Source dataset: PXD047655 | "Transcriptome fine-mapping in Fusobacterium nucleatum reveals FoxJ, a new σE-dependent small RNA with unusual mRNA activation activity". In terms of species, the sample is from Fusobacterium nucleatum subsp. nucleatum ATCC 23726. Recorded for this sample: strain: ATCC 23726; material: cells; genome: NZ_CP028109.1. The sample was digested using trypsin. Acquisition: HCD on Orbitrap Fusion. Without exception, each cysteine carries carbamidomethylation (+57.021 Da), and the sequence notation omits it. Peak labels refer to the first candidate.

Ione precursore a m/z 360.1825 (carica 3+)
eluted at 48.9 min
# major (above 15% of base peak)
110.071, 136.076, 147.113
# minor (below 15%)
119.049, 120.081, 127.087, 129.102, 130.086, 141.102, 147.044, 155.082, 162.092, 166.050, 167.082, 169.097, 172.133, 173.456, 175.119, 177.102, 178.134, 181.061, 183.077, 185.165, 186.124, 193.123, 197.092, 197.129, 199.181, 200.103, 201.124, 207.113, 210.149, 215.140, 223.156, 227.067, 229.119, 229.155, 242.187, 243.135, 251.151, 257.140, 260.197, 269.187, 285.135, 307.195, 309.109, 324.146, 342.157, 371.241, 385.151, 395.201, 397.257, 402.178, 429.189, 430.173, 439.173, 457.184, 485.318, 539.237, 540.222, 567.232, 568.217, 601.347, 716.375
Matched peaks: {"147.113": "y1", "260.197": "y2", "397.257": "y3", "601.347": "y5", "716.375": "y6", "129.102": "y1-18", "130.086": "y1-17", "242.187": "y2-18", "207.113": "a2", "200.103": "int AQ", "223.156": "int HI-28", "251.151": "int HI", "257.140": "int FH-28", "285.135": "int FH", "342.157": "int GFH", "457.184": "int DGFH", "110.071": "immonium H", "120.081": "immonium F", "136.076": "immonium Y"}
First choice: YAQDGFHIK - confident, 99%
Monoisotopic mass: 1077.5243 Da; Error: +1.2 ppm; Backbone bonds with an ion: 5 of 8; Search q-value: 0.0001; Protein's organism: Fusobacterium nucleatum; Observed mass: 1077.526 Da; Residues the ladder does not order: Y1-Q3, G5-F6